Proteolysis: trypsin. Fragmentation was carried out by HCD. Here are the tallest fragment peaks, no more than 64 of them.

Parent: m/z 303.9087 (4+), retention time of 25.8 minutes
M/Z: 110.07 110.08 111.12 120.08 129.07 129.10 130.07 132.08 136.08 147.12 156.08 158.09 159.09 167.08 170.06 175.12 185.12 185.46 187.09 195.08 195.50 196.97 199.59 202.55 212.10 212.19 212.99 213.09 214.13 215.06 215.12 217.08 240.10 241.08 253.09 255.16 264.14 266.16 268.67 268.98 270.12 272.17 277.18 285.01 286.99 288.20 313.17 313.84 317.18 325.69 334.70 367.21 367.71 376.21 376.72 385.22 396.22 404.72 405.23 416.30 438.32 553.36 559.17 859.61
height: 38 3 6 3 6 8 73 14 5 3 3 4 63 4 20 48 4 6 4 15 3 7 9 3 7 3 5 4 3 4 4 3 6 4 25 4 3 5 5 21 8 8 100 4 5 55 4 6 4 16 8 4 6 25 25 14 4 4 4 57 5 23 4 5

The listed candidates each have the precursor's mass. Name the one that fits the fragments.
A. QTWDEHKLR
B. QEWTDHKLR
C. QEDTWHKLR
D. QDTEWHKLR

It is B, QEWTDHKLR. Tally of matched b and y ions: 6 for A, 8 for B, 6 for C and 6 for D.

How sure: 99%
Peaks accounted for: 110.07: immonium H; 158.09: y1-NH3; 159.09: immonium W; 175.12: y1; 185.12: y4+++; 217.08: internal-TD; 240.10: b2-H2O; 241.08: b2-NH3; 253.09: internal-DH; 266.16: internal-HK; 268.67: y4-NH3++; 277.18: y4++; 288.20: y2; 325.69: y5-H2O++; 334.70: y5++; 376.21: y6-H2O++; 385.22: y6++; 416.30: y3; 553.36: y4